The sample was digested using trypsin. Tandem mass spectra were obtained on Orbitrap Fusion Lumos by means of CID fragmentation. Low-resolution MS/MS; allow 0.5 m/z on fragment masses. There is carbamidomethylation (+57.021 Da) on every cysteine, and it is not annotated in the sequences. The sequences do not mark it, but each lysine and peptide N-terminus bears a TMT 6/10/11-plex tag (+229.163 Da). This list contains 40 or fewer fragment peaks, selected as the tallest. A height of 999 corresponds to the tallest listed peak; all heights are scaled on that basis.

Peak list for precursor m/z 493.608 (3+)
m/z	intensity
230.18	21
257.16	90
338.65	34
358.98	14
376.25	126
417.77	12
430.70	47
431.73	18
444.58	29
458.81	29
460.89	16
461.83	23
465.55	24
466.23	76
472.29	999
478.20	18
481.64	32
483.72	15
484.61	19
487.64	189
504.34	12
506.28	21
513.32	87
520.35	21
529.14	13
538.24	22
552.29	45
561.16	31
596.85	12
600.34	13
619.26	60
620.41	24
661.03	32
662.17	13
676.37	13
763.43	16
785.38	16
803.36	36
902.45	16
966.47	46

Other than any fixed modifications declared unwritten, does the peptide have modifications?
Yes. Modification entry: oxidation on M2.

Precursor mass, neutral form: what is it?
With 1.00728 as the proton mass, (m/z − 1.00728) × 3 = 1477.802 Da.

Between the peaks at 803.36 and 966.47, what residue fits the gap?
The spacing comes out at 163.11. That corresponds to tyrosine (Y), residue mass 163.06.

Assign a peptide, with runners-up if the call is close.
EM[+15.9949]LPSYHK (99%)

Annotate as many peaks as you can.
y1	376.25
y2	513.32
y2(2+)	257.16
y3(2+)	338.65
y4	763.43
y5(2+)	430.70
b2	506.28
b3	619.26
b5	803.36
b6	966.47
b3 iso1	620.41